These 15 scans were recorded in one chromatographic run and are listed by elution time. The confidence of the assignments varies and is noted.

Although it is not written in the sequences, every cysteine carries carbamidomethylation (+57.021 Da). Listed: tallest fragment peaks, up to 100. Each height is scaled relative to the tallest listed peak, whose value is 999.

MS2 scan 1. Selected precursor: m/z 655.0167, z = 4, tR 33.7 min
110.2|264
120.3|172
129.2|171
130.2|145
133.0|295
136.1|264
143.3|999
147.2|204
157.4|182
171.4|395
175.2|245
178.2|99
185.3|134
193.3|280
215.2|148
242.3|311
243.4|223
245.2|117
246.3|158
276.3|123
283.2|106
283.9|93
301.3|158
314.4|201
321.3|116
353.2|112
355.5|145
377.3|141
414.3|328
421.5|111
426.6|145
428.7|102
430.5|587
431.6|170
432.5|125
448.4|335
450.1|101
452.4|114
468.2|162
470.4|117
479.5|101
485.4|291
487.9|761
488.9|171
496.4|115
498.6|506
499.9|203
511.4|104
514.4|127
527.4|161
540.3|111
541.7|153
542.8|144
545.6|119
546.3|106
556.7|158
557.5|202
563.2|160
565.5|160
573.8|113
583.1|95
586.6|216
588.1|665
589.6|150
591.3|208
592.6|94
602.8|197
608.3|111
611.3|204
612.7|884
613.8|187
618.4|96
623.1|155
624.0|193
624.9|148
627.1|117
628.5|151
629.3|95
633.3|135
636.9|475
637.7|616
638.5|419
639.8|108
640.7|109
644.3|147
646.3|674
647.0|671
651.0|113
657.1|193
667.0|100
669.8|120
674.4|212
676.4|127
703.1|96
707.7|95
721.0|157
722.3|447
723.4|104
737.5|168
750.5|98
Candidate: AVCCEDHIHCCPAGFQCHTEK isolated at M+1
Est. probability: 90%
Also possible: none found
Bonds covered: 5 of 20; Taxon: Mus musculus; Neutral mass: 2616.038 Da (M+1 peak)
Peaks accounted for: 110.2 immonium H, 143.3 a2, 147.2 y1, 377.3 y3, 514.4 y4, 588.1 y10++, 674.4 y5

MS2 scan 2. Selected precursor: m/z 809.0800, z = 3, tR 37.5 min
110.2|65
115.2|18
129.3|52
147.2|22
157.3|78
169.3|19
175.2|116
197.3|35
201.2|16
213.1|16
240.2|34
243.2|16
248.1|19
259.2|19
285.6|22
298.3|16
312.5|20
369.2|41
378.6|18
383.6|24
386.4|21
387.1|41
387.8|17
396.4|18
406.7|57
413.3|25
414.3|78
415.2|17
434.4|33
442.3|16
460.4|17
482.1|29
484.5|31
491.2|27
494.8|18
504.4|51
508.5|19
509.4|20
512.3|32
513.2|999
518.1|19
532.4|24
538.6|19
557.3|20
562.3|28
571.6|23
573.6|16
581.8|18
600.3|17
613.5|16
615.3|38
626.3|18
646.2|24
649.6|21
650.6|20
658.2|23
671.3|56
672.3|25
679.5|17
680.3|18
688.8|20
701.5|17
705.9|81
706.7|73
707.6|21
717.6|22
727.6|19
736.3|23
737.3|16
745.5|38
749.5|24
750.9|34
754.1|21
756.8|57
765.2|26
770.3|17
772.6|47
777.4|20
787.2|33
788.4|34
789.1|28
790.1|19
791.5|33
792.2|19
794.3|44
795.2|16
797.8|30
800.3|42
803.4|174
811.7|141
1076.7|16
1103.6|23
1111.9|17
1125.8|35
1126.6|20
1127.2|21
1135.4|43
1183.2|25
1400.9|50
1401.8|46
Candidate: RQEGAETLELSADGRPVTTHTR isolated at M+1
Est. probability: 85%
Also possible: none found
Bonds covered: 9 of 21; Taxon: Mus musculus; Neutral mass: 2424.218 Da (M+1 peak)
Peaks accounted for: 110.2 immonium H, 129.3 a1, 175.2 y1, 386.4 a3, 413.3 y3, 414.3 b3, 415.2 b3 13C, 513.2 y9++, 615.3 y5, 649.6 y12++, 705.9 y13++, 772.6 b7, 811.7 y7, 1400.9 b13, 1401.8 b13 13C

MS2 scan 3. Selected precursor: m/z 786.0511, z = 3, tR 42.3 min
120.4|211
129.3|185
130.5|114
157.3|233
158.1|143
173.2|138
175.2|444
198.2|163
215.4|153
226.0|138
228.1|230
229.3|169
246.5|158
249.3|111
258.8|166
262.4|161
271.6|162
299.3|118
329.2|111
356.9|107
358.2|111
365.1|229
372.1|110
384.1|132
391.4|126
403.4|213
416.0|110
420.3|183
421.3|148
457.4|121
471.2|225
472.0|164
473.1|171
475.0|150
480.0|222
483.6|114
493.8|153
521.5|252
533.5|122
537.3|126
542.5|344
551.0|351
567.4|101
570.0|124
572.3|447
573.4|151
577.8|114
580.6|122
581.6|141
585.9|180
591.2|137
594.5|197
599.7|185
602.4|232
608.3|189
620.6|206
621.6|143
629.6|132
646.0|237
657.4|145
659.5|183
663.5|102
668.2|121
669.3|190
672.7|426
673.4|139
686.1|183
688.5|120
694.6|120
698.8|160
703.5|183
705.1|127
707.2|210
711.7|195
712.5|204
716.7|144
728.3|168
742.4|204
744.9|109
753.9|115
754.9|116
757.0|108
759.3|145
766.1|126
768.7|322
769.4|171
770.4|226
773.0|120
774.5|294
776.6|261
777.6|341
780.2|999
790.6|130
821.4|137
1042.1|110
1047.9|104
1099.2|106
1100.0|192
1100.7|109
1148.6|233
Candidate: RGVSGDREENSFSLNSSISSAR isolated at M+1
Est. probability: 85%
Also possible: RGVSGDREEN(+0.98)SFSLNSSISSAR, probability 5%
Bonds covered: 11 of 21; Taxon: Mus musculus; Neutral mass: 2355.131 Da (M+1 peak)
Peaks accounted for, taking the likeliest candidate: 157.3 b3++ or y1-H2O, 175.2 y1, 420.3 y4, 457.4 b5, 533.5 y5, 551.0 b10++, 572.3 b6, 573.4 b6 13C, 594.5 b11++, 668.2 b12++, 711.7 b13++, 780.2 parent-H2O+++, 821.4 y8, 1100.0 y21++, 1100.7 b10

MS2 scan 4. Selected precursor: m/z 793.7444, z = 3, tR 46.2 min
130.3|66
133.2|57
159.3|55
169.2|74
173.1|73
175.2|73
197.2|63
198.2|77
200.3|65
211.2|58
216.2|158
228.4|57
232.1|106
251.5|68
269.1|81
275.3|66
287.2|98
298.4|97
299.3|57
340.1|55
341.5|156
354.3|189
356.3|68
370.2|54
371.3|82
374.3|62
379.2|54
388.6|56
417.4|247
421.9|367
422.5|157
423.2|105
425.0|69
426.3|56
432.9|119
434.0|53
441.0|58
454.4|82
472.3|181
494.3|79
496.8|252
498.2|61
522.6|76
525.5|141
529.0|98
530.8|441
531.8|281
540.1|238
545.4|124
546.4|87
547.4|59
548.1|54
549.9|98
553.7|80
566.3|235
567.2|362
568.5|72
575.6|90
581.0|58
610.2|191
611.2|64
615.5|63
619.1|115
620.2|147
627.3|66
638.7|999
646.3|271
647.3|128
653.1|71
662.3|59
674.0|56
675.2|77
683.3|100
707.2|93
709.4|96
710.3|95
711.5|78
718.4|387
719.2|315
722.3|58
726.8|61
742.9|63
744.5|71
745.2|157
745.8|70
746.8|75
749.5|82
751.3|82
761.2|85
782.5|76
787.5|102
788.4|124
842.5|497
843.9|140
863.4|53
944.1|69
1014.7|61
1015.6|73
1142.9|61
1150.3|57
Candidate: LPSPTAAPQQSASQATPVTQGQGR isolated at M+1
Est. probability: 85%
Also possible: none found
Bonds covered: 14 of 23; Taxon: Mus musculus; Neutral mass: 2378.211 Da (M+1 peak)
Peaks accounted for: 175.2 y1, 211.2 b2, 232.1 y2, 298.4 b3, 417.4 y4, 421.9 y8++, 472.3 y9++, 545.4 y5, 566.3 b12-H2O++, 567.2 b6, 575.6 b12++, 615.5 y12++, 619.1 b13++, 646.3 y6, 647.3 y6 13C, 683.3 b14++, 709.4 b15-H2O++, 718.4 b15++, 787.5 parent-H2O+++, 842.5 y8, 863.4 b9, 1014.7 y10

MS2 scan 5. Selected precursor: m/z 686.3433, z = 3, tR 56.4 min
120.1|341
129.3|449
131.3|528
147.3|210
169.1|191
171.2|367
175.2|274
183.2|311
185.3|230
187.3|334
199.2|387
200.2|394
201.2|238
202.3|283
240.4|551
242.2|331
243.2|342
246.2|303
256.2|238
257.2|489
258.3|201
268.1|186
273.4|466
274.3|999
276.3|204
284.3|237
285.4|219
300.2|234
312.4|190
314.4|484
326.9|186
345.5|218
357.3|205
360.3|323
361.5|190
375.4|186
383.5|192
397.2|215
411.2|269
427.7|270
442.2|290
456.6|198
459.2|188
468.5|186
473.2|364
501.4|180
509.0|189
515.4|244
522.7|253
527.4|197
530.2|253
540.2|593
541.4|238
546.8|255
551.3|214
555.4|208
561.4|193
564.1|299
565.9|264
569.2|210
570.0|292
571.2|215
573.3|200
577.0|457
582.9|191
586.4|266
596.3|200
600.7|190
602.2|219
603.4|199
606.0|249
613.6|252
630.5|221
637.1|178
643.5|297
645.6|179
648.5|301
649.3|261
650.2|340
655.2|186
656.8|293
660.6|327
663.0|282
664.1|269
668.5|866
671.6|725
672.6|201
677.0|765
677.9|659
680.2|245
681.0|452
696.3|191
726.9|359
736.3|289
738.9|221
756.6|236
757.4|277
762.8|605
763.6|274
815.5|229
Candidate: LCAQLEGLQSTVTDHVER isolated at M+1
Est. probability: 75%
Also possible: LCAQLEGLQ(+0.98)STVTDHVER, probability 10%
Taxon: Mus musculus; Neutral mass: 2056.008 Da (M+1 peak)
Peaks accounted for, taking the likeliest candidate: 175.2 y1, 246.2 a2, 274.3 b2, 473.2 b4, 540.2 y4, 541.4 y4 13C, 586.4 y10++ or b5, 648.5 y17+++, 655.2 y5, 671.6 y12++, 680.2 parent-H2O+++

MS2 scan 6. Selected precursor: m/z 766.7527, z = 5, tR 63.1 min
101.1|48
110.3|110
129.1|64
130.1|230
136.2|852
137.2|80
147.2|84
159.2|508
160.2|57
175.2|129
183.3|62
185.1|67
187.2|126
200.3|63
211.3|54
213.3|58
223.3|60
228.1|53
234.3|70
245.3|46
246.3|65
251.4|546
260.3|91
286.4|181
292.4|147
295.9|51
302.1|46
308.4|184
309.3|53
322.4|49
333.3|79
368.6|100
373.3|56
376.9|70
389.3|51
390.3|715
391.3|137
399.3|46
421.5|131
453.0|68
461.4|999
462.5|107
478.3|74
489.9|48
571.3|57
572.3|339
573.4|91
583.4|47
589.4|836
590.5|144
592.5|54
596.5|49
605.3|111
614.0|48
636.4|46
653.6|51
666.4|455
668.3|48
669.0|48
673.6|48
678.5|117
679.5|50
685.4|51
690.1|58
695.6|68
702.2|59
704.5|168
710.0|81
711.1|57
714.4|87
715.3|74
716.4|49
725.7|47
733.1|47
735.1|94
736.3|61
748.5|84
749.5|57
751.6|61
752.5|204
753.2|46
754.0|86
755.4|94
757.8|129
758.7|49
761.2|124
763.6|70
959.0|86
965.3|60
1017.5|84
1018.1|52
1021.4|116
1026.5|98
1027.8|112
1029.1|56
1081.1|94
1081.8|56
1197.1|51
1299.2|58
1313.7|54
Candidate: LHGLGPEDEGIYHCAPSAWVQHADYSWYQAGSAR isolated at M+1
Est. probability: 85%
Also possible: none found
Bonds covered: 14 of 33; Taxon: Mus musculus; Neutral mass: 3828.727 Da (M+1 peak)
Peaks accounted for: 110.3 immonium H, 136.2 immonium Y, 159.2 immonium W, 175.2 y1, 211.3 b4++, 223.3 a2, 246.3 y2, 251.4 b2, 308.4 b3, 333.3 y3, 376.9 y7++, 390.3 y4, 391.3 y4 13C, 461.4 y5, 462.5 y5 13C, 478.3 b5, 572.3 y6-NH3, 573.4 y6-NH3 13C, 589.4 y6, 590.5 y6 13C, 666.4 y17+++, 704.5 b7, 710.0 b13++, 752.5 y7, 1026.5 b27+++, 1081.1 b28+++

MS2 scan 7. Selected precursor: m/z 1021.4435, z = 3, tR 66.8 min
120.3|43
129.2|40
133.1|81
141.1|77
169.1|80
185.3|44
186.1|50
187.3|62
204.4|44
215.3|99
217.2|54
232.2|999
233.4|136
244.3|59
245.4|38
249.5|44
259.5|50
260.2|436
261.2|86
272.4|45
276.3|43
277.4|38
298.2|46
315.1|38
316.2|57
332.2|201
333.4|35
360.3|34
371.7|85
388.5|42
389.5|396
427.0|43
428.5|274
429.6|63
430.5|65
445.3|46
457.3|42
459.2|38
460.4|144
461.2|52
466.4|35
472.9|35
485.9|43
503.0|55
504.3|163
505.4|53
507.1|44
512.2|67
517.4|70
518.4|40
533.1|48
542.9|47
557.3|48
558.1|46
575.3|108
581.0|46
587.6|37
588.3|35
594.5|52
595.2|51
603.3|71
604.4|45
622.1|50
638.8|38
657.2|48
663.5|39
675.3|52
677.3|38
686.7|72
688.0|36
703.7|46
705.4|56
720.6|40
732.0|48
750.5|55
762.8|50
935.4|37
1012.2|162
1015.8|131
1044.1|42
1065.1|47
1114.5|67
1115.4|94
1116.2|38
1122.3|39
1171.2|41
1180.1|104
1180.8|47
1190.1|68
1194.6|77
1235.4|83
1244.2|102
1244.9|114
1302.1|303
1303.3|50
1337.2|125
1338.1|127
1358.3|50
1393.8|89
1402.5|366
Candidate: CVEADEETFESEELAEAKDEFVGDGQK isolated at M+1
Est. probability: 90%
Also possible: none found
Bonds covered: 10 of 26; Taxon: Mus musculus; Neutral mass: 3061.309 Da (M+1 peak)
Peaks accounted for: 120.3 immonium F, 133.1 a1, 232.2 a2, 260.2 b2, 332.2 y3, 389.5 b3, 460.4 b4, 461.2 b4 13C, 504.3 y5, 505.4 y5 13C, 557.3 b5-H2O, 575.3 b5, 603.3 y6, 750.5 y7, 1115.4 y20++, 1235.4 y22-H2O++, 1244.2 y22++, 1337.2 y24++, 1393.8 y13

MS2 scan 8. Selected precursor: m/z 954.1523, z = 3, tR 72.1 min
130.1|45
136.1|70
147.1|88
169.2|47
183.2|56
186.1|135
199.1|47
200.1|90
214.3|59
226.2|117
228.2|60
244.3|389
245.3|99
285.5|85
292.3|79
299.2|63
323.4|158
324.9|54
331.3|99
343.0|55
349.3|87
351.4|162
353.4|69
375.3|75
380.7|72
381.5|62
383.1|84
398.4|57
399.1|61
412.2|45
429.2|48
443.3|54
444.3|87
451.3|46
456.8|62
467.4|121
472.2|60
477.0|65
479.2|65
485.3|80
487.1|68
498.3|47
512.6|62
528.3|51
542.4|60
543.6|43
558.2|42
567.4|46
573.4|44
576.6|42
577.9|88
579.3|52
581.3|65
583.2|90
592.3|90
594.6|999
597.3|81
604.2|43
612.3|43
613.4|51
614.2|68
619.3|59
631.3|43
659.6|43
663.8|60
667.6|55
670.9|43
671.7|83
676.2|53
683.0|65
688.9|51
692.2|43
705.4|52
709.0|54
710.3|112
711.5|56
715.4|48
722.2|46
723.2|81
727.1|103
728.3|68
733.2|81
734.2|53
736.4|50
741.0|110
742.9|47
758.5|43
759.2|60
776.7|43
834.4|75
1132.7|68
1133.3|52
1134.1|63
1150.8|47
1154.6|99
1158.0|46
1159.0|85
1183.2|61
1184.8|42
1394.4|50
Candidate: QVAVSELLEN(+0.98)VGQVNEQDGGAQPGPVPK
Est. probability: 30%
Also possible: QVAVSELLENVGQVN(+0.98)EQDGGAQPGPVPK, probability 25%; QVAVSELLENVGQ(+0.98)VNEQDGGAQPGPVPK, probability 10%; QVAVSELLENVGQVNEQDGGAQPGPVPK isolated at M+1, probability 10%
Neutral mass: 2859.435 Da
Peaks accounted for, taking the likeliest candidate: 147.1 y1, 200.1 a2, 226.2 y2-H2O, 228.2 b2, 244.3 y2, 299.2 b3, 398.4 b4, 467.4 b5-H2O, 485.3 b5, 594.6 y6, 597.3 b6-NH3, 710.3 b7-NH3, 1132.7 y12-H2O, 1150.8 y12

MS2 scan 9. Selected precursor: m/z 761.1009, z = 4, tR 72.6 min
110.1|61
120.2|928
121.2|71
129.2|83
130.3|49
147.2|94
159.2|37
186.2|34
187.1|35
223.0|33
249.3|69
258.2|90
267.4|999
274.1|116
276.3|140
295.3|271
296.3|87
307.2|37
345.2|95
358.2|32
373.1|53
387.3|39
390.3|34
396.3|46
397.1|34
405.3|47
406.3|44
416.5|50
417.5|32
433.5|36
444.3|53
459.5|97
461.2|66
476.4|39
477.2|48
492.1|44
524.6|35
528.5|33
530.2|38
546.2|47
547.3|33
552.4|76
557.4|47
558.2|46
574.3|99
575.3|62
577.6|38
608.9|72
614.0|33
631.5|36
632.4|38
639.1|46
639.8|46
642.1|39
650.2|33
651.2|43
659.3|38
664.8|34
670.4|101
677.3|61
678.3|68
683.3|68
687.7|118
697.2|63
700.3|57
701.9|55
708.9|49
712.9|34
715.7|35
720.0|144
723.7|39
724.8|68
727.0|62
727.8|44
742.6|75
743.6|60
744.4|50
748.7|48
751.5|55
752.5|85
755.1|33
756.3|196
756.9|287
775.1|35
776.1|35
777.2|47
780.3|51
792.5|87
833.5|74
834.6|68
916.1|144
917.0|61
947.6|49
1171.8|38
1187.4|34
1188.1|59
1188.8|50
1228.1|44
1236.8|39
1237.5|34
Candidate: FFTGDVFGYHGYTFAN(+0.98)LGEHEFVEEK
Est. probability: 70%
Also possible: FFTGDVFGYHGYTFANLGEHEFVEEK isolated at M+1, probability 25%
Taxon: Mus musculus; Neutral mass: 3040.374 Da
Peaks accounted for, taking the likeliest candidate: 110.1 immonium H, 120.2 immonium F, 129.2 y1-H2O, 147.2 y1, 258.2 y2-H2O, 267.4 a2, 276.3 y2, 295.3 b2, 396.3 b3, 405.3 y3, 459.5 y7++, 670.4 y17+++, 756.9 parent-H2O++++, 780.3 y6

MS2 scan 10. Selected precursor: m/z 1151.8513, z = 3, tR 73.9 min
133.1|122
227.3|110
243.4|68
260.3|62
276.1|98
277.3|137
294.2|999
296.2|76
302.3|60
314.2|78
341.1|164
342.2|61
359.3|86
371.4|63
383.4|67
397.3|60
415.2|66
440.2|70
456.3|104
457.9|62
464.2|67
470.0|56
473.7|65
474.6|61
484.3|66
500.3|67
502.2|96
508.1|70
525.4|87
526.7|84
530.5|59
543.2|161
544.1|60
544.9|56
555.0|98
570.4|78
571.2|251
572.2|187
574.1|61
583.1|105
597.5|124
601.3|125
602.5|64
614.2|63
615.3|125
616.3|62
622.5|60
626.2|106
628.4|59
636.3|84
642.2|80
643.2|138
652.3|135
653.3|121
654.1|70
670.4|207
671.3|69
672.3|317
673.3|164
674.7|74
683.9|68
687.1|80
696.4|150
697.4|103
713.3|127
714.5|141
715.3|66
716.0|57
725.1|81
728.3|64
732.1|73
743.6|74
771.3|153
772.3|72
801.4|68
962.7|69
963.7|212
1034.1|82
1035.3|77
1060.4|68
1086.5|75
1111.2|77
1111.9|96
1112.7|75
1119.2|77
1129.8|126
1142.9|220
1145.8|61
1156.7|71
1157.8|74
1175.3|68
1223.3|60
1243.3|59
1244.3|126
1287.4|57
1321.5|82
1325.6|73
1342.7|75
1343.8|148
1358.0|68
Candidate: no peptide assigned
Neutral mass: 3452.532 Da

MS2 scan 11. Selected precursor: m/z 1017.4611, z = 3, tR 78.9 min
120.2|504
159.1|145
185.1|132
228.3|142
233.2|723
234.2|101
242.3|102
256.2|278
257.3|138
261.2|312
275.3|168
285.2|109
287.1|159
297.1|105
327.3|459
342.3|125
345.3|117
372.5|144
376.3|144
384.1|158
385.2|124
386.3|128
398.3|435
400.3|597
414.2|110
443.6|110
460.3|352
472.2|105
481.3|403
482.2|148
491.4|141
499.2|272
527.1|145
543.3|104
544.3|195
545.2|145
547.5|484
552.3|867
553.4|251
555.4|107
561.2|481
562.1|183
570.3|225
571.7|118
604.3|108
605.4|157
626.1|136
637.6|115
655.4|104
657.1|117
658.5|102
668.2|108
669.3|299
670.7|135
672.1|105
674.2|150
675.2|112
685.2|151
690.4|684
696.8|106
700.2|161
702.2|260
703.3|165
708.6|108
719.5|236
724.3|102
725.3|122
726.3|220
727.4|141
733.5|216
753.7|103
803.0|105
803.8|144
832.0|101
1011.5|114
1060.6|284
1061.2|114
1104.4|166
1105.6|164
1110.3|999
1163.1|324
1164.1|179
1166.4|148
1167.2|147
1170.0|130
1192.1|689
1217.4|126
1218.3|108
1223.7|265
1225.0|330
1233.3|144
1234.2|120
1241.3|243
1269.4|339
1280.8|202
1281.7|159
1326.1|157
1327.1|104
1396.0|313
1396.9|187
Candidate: FLDDNNIVTSSGDTTCALWDIETGQQK + a sodium ion in place of a proton (+21.982 Da) (site open)
Est. probability: 90%
Also possible: none found
Taxon: Mus musculus; Neutral mass: 3049.361 Da
Peaks accounted for: 120.2 immonium F, 159.1 immonium W, 233.2 a2, 261.2 b2, 275.3 y2, 376.3 b3, 386.3 y3-NH3, 460.3 y4, 491.4 b4, 543.3 y5-H2O, 561.2 y5, 562.1 y5 13C, 605.4 b5, 690.4 y6, 719.5 b6, 1011.5 parent-H2O+++, 1060.6 y19++, 1104.4 y9, 1110.3 y20++, 1166.4 y21++, 1223.7 y22++, 1280.8 y23++, 1396.0 y25++

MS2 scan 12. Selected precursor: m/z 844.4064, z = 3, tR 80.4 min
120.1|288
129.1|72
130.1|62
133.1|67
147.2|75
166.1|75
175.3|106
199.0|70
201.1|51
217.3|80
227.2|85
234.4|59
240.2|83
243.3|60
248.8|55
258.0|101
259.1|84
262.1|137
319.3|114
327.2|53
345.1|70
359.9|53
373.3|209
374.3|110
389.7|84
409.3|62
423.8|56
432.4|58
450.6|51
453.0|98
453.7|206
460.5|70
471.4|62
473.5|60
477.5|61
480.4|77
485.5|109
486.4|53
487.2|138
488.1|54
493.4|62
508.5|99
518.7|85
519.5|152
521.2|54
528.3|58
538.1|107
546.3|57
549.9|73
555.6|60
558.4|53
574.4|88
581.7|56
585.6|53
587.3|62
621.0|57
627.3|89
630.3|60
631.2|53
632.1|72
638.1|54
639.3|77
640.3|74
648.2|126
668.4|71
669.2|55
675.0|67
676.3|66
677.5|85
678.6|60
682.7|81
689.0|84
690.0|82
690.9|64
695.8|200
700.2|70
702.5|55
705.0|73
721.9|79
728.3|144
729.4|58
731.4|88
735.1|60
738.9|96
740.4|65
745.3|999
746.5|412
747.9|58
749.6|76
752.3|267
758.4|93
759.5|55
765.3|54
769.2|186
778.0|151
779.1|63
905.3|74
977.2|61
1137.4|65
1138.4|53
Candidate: EQSPLLHLDLFNFACPEAEGSR isolated at M+1
Est. probability: 65%
Also possible: EQSPLLHLDLFN(+0.98)FACPEAEGSR, probability 20%
Taxon: Mus musculus; Neutral mass: 2530.197 Da (M+1 peak)
Peaks accounted for, taking the likeliest candidate: 120.1 immonium F, 175.3 y1, 240.2 b2-H2O, 258.0 b2, 262.1 y2, 319.3 y3, 345.1 b3, 373.3 y7++, 519.5 y5, 648.2 y6, 668.4 b6, 728.3 y7-NH3, 729.4 y7-NH3 13C, 745.3 y7, 746.5 y7 13C, 749.6 y13++, 758.4 y20+++, 778.0 b13++, 905.3 y8

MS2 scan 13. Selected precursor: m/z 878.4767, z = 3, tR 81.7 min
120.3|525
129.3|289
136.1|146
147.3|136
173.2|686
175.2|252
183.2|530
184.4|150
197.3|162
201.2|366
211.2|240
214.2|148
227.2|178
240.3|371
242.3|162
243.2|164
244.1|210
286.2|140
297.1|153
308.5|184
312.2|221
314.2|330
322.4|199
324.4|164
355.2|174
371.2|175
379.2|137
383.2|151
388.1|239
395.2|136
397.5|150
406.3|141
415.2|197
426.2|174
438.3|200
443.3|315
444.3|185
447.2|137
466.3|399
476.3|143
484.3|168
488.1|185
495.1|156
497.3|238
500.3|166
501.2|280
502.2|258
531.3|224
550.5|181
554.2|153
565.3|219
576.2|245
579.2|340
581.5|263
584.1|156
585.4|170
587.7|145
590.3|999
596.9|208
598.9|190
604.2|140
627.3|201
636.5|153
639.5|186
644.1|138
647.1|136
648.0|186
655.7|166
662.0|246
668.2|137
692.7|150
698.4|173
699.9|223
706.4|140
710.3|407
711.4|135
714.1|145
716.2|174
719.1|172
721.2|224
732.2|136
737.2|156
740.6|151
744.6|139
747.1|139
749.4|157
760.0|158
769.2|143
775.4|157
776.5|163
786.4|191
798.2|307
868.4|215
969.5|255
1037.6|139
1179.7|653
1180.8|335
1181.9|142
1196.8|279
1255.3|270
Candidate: SLIEKPPILGGSFN(+0.98)PITGTMLSGFR
Est. probability: 70%
Also possible: SLIEKPPILGGSFNPITGTMLSGFR isolated at M+1, probability 25%
Taxon: Mus musculus; Neutral mass: 2632.408 Da
Peaks accounted for, taking the likeliest candidate: 120.3 immonium F, 173.2 a2, 175.2 y1, 183.2 b2-H2O, 201.2 b2, 286.2 b5++ or a3, 314.2 b3, 379.2 y3, 383.2 b7++, 406.3 y7++, 443.3 b4, 466.3 y4, 579.2 y5, 590.3 y11++, 596.9 b12++, 648.0 y12++, 710.3 y6, 711.4 y6 13C, 776.5 b15++, 868.4 y8, 969.5 y9, 1179.7 y11, 1180.8 y11 13C

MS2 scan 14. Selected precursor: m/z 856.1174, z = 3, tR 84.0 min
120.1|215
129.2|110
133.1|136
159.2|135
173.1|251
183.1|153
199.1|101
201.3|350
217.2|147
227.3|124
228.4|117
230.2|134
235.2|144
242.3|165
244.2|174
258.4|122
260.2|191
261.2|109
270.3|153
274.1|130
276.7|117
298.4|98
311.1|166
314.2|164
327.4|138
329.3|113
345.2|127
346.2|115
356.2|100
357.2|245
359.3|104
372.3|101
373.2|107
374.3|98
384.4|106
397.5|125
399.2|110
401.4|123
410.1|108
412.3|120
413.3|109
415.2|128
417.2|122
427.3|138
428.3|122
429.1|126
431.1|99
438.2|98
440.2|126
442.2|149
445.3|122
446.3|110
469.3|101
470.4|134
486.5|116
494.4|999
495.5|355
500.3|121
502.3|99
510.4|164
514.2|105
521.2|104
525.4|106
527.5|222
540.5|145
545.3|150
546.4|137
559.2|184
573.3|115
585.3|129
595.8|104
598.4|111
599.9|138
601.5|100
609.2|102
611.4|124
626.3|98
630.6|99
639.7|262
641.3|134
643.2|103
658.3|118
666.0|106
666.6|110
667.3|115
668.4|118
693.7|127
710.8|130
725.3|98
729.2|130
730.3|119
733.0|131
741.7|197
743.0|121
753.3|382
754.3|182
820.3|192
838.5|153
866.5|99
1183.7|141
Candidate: VTSEGALAEMLGADLQILSGDPHLK isolated at M+1
Est. probability: 75%
Also possible: VTSEGALAEMLGADLQ(+0.98)ILSGDPHLK, probability 10%
Taxon: Mus musculus; Neutral mass: 2565.330 Da (M+1 peak)
Peaks accounted for, taking the likeliest candidate: 129.2 y1-H2O, 183.1 b2-H2O, 201.3 b2, 260.2 y2, 417.2 b4, 494.4 y4, 495.5 y4 13C, 545.3 b6, 658.3 b7, 668.4 y12++, 753.3 y7, 754.3 y7 13C, 866.5 y8

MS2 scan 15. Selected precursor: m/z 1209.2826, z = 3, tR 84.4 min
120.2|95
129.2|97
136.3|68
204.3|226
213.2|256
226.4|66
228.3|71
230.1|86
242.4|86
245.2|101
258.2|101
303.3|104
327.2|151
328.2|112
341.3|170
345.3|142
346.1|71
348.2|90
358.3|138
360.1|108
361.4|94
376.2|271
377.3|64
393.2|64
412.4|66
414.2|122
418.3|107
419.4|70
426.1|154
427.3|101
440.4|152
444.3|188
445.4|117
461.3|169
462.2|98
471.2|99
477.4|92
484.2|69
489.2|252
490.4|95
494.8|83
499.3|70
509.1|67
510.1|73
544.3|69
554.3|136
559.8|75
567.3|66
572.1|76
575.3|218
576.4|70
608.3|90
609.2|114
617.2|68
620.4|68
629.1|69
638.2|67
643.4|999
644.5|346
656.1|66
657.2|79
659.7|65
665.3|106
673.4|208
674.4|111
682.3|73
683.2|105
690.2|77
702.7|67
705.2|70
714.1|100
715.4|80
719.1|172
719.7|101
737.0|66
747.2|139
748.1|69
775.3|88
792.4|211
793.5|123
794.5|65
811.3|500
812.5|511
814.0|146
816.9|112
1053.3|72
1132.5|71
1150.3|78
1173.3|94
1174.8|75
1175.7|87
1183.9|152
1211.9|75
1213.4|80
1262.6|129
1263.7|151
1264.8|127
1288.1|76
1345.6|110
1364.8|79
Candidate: KLGDNTYPFLLTFPDYLPCSVMLQPAPQDVGK isolated at M+1
Est. probability: 90%
Also possible: none found
Bonds covered: 10 of 31; Taxon: Mus musculus; Neutral mass: 3624.826 Da (M+1 peak)
Peaks accounted for: 120.2 immonium F, 129.2 y1-H2O, 136.3 immonium Y, 204.3 y2, 303.3 y3, 414.2 b4, 418.3 y4, 575.3 b10++, 643.4 y6, 644.5 y6 13C, 775.3 b7-NH3, 792.4 b7, 793.5 b7 13C, 811.3 y8, 814.0 y15++, 1262.6 b11

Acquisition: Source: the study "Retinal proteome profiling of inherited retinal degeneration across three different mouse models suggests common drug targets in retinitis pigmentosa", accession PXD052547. Organism: Mus musculus. Sample details: material: retina; genotype: RhoP23H/WT heterozygous; health: retinitis pigmentosa model (autosomal dominant). Protein digestion was performed with trypsin. Data were collected with HCD fragmentation on Orbitrap Fusion Lumos. Fragment masses are of low resolution, good to about 0.5 m/z.